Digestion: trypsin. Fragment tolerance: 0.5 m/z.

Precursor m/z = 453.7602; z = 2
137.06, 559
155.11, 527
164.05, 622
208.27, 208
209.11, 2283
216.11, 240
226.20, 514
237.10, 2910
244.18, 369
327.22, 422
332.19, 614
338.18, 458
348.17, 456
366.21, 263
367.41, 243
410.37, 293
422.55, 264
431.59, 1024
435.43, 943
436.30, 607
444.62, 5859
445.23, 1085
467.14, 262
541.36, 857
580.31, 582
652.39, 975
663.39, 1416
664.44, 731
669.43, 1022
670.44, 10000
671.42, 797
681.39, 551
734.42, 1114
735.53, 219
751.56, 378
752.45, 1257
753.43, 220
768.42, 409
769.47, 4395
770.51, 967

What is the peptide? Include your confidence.
1. HVETLTAK[+8.0142] - 0.99

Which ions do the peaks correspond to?
mz,ion
137.06,y1-H2O
155.11,y1
208.27,y2-H2O
209.11,a2 or y2-NH3
226.20,y2
237.10,b2
327.22,y3
338.18,a3
348.17,b3-H2O
366.21,b3
444.62,parent-H2O²⁺
467.14,b4
541.36,y5
580.31,b5
652.39,y6-H2O
663.39,b6-H2O
664.44,b6-H2O iso1
670.44,y6
671.42,y6 iso1
681.39,b6
734.42,b7-H2O
735.53,b7-H2O iso1
751.56,y7-H2O
752.45,b7
753.43,b7 iso1
769.47,y7
770.51,y7 iso1

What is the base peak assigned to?
The peak at m/z 670.44 is y6: the last 6 residues (ETLTAK), charge 1+.